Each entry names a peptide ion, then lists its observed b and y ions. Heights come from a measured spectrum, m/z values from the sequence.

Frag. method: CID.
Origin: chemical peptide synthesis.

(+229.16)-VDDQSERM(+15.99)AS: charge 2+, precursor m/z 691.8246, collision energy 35
444.2656 62 b2
530.2670 25 b7++
559.2925 100 b3
603.7847 12 b8++
639.3033 12 b9++
824.3567 38 y7
903.4257 25 b6
939.3836 38 y8

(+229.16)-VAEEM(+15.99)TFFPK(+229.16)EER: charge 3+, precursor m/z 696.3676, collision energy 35
304.1616 50 y2
529.3184 25 b3
658.3609 50 b4
779.8923 25 y10++
892.4707 100 b11++
956.9920 25 b12++

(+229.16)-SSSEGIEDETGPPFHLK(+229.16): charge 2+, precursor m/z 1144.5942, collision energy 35
376.2757 17 y1
404.2343 4 b2
489.3598 17 y2
491.2663 5 b3
563.3345 1 y8++
620.3089 28 b4
626.4187 19 y3
627.8558 3 y9++
677.3303 18 b5
749.8906 2 y11++
773.4871 6 y4
790.4144 17 b6
834.9434 2 y13++
870.5399 14 y5
899.4647 1 y14++
900.4179 17 b15++
919.4570 28 b7
942.9807 5 y15++
956.9600 7 b16++
967.5927 54 y6
986.4967 5 y16++
1024.6141 38 y7
1034.4840 100 b8
1125.6617 21 y8
1163.5265 20 b9
1254.7043 49 y9
1264.5742 18 b10
1321.5957 33 b11
1369.7313 17 y10
1418.6484 3 b12
1498.7739 14 y11
1611.8580 3 y12
1662.7697 12 b14
1668.8794 15 y13
1797.9220 1 y14
1799.8285 15 b15
1884.9541 3 y15
1912.9126 10 b16
1971.9861 2 y16

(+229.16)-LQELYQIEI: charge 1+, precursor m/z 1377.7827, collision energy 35
471.3128 5 b2
600.3555 20 b3
713.4395 29 b4
876.5028 42 b5
1004.5614 100 b6
1117.6455 98 b7
1246.6881 78 b8

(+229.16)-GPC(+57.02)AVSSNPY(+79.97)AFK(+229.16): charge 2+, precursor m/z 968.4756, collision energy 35
287.1917 4 b1
376.2757 24 y1
384.2444 1 b2
523.3442 20 y2
524.7570 5 y6++
544.2751 13 b3
594.3813 13 y3
615.3122 27 b4
661.3232 1 y9++
696.8417 1 y10++
714.3806 52 b5
776.8571 5 y11++
801.4127 24 b6
825.3834 6 y12++
837.4109 7 y4
888.4446 26 b7
934.4637 100 y5
1002.4876 100 b8
1048.5066 22 y6
1099.5404 3 b9
1135.5387 19 y7
1222.5707 41 y8
1321.6390 11 y9
1342.5701 7 b10
1392.6761 7 y10
1413.6072 7 b11
1552.7068 1 y11
1560.6755 17 b12
1649.7596 7 y12

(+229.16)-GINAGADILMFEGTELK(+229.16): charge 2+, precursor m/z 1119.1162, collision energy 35
376.2757 14 y1
400.2757 7 b2
489.3598 18 y2
514.3187 17 b3
585.3558 13 b4
618.4024 9 y3
642.3773 11 b5
713.4144 14 b6
719.4501 6 y4
776.4716 42 y5
828.4413 100 b7
905.5141 21 y6
941.5254 31 b8
1052.5825 34 y7
1054.6094 44 b9
1183.6230 34 y8
1185.6499 29 b10
1296.7070 33 y9
1332.7184 19 b11
1409.7911 63 y10
1461.7609 30 b12
1518.7823 5 b13
1524.8181 16 y11
1595.8552 6 y12
1619.8301 4 b14
1652.8767 18 y13
1723.9138 9 y14
1748.8727 14 b15
1837.9567 10 y15
1861.9567 12 b16
1951.0408 1 y16

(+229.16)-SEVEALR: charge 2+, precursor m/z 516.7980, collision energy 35
175.1190 31 y1
288.2030 4 y2
317.2022 7 b1
359.2401 71 y3
446.2448 34 b2
488.2827 7 y4
545.3132 20 b3
587.3511 33 y5
674.3558 100 b4
716.3937 9 y6
745.3929 82 b5
858.4770 48 b6

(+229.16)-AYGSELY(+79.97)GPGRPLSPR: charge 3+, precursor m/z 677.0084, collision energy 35
272.1717 21 y2
301.2073 10 b1
359.2037 14 y3
363.2245 6 y6++
391.7352 4 y7++
440.2616 25 y8++
464.2707 9 b2
468.7723 32 y9++
472.2878 4 y4
521.2921 8 b3
569.3406 100 y5
590.2872 13 y10++
608.3242 10 b4
646.8292 25 y11++
711.3505 1 y12++
725.4417 4 y6
730.8423 66 b11++
737.3668 51 b5
754.8665 6 y13++
779.3687 4 b12++
782.4631 3 y7
783.3773 12 y14++
835.9107 35 b13++
850.4508 25 b6
864.9089 12 y15++
879.5159 23 y8
927.9531 18 b15++
936.5374 31 y9
1093.4805 16 b7
1150.5020 11 b8
1179.5670 3 y10
1304.5762 3 b10

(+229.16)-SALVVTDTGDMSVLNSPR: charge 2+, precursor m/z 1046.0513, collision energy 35
317.2022 10 b1
359.2037 3 y3
388.2393 34 b2
473.2467 18 y4
501.3234 72 b3
586.3307 7 y5
600.3918 80 b4
685.3992 6 y6
699.4603 54 b5
772.4312 13 y7
800.5079 20 b6
903.4717 95 y8
915.5349 83 b7
1016.5825 10 b8
1018.4986 9 y9
1073.6040 3 b9
1075.5200 17 y10
1176.5677 100 y11
1188.6310 54 b10
1291.5947 28 y12
1319.6714 9 b11
1392.6423 67 y13
1406.7035 4 b12
1491.7108 59 y14
1505.7719 4 b13
1590.7792 25 y15
1618.8560 7 b14
1703.8633 11 y16
1732.8989 5 b15
1774.9004 8 y17
1819.9309 3 b16
1916.9836 1 b17

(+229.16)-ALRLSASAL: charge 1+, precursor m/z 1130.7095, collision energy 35
414.2914 16 b2
570.3925 34 b3
683.4766 9 b4
717.4254 11 y7
770.5086 10 b5
830.5094 11 y8
841.5457 13 b6
928.5778 25 b7
999.6149 100 b8